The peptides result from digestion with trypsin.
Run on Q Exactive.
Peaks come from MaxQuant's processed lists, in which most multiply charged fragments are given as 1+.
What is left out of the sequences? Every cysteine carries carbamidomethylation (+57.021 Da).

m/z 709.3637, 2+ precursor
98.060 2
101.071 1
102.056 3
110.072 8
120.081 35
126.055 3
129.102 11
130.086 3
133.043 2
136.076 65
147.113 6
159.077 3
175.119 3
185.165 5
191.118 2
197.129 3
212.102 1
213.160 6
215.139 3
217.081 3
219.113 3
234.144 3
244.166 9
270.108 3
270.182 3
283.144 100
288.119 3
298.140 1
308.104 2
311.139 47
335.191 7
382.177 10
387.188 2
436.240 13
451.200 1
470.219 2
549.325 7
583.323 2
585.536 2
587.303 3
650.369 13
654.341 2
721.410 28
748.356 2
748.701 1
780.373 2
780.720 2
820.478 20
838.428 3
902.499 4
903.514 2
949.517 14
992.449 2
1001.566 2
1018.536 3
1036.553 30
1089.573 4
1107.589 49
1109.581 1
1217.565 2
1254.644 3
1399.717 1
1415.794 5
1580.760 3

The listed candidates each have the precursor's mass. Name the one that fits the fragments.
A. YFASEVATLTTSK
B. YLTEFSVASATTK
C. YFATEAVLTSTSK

Pick A, YFASEVATLTTSK. Matching b and y ions: 13 for A, 2 for B and 8 for C.

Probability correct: 99%
Labelled peaks:
102.056 E immonium
120.081 F immonium
129.102 y1-H2O
130.086 y1-NH3
136.076 Y immonium
147.113 y1
159.077 AS internal
191.118 FA-CO internal
197.129 TL-H2O internal
215.139 TL internal
217.081 SE internal
219.113 FA internal
234.144 y2
270.108 ASE-H2O internal
283.144 a2
288.119 ASE internal
311.139 b2
335.191 y3
382.177 b3
387.188 ASEV internal
436.240 y4
451.200 b4-H2O
549.325 y5
650.369 y6
721.410 y7
820.478 y8
949.517 y9
1018.536 y10-H2O
1036.553 y10
1089.573 y11-H2O
1107.589 y11